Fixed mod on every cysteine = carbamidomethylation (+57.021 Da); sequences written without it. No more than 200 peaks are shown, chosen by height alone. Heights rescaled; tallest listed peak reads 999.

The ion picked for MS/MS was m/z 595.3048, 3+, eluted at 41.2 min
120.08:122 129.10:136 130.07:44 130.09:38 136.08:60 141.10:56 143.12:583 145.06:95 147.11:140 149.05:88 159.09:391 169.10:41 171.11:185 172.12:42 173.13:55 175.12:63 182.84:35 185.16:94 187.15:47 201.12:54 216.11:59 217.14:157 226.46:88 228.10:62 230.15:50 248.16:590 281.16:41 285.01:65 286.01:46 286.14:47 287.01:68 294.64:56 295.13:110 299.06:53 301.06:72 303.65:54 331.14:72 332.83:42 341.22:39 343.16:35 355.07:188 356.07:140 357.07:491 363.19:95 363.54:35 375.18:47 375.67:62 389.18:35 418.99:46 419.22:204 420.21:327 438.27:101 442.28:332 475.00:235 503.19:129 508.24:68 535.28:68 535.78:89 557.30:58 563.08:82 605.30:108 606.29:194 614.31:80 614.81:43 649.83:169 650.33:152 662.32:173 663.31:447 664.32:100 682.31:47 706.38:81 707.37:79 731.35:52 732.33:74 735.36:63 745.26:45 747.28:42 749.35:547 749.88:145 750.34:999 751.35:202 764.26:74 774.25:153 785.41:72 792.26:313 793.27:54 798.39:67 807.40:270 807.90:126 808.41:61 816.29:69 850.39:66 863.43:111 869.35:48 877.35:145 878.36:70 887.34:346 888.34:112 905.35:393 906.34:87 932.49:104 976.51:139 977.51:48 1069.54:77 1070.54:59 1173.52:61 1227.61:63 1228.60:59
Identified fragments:
m/z 120.08: F immonium
m/z 143.12: a2
m/z 171.11: b2
m/z 172.12: b2+i
m/z 175.12: y1
m/z 286.14: b3
m/z 442.28: y4
m/z 535.28: y9^2
m/z 557.30: b6
m/z 605.30: b12-18^2
m/z 614.31: b7
m/z 649.83: y12^2
m/z 650.33: y12^2+i
m/z 706.38: y13^2
m/z 749.88: y14^2
m/z 785.41: y7
m/z 798.39: y15-18^2
m/z 807.40: y15^2
m/z 807.90: y15^2+i
m/z 932.49: y8
m/z 1069.54: y9
m/z 1070.54: y9+i
m/z 1227.61: b12
m/z 1228.60: b12+i
Leading candidate: AVDSLAGTHFDIDGPLR - near certain
Mods: none
Theoretical neutral mass: 1782.8901 Da
Precursor mass error: +1.4 ppm
Backbone bonds with an ion: 12 of 16
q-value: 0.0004

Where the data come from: Recorded for this sample: organism: Mycobacterium smegmatis; material: cell lysate immunoprecipitate; treatment: anti-FLAG pull-down; time: 12 h growth. Digestion: trypsin. The instrument in this experiment was orbitrap; ions were fragmented by HCD.